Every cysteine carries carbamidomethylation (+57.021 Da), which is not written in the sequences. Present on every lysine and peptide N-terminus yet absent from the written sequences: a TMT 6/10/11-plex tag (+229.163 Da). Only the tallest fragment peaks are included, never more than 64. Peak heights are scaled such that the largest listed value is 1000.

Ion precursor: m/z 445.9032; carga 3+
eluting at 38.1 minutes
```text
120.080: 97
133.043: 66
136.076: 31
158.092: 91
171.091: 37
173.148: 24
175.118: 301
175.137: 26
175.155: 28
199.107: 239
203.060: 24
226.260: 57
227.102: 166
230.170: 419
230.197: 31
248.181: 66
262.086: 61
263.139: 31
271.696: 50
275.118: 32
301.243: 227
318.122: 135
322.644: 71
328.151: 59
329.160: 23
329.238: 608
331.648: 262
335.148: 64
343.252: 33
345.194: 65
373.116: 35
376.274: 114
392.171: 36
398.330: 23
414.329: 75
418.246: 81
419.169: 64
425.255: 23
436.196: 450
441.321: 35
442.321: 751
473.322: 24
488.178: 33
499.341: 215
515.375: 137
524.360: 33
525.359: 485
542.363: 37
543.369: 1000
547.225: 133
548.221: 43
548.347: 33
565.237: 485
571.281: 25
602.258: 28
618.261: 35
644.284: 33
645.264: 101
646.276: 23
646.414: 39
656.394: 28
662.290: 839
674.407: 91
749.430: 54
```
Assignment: VLTMPETCR
ID confidence: 0.99
Theoretical neutral mass: 1334.6889 Da
Precursor error: -0.9 ppm
Matched intensity: 83%
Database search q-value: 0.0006
Species: Homo sapiens
Marked peaks: imm. C(cam) at 133.043 | y(1)-NH3 at 158.092 | y(1) at 175.118 | int(PE-CO) at 199.107 | int(PE) at 227.102 | intact tag at 230.170 | int(TC) at 262.086 | a(1) at 301.243 | y(2)-NH3 at 318.122 | y(5)-H2O^2+ at 322.644 | int(PET) at 328.151 | b(1) at 329.238 | y(5)^2+ at 331.648 | y(2) at 335.148 | a(2) at 414.329 | y(3)-NH3 at 419.169 | y(3) at 436.196 | b(2) at 442.321 | int(PETC) at 488.178 | a(3) at 515.375 | b(3)-H2O at 525.359 | b(3) at 543.369 | y(4)-H2O at 547.225 | y(4) at 565.237 | y(5)-H2O at 644.284 | y(5)-NH3 at 645.264 | a(4) at 646.414 | b(4)-H2O at 656.394 | y(5) at 662.290 | b(4) at 674.407

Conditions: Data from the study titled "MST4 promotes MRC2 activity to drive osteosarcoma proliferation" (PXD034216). Sample source (organism): Homo sapiens. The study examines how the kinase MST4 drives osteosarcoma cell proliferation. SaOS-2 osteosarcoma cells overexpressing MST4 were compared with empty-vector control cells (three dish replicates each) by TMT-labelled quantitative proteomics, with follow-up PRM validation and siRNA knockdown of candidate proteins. Sample conditions: strain: SaOS-2; material: osteosarcoma cells; tmt mix: MST4 overexpression and empty vector control, three replicates each. Digest: trypsin. How were the spectra acquired? On Orbitrap Fusion, using HCD.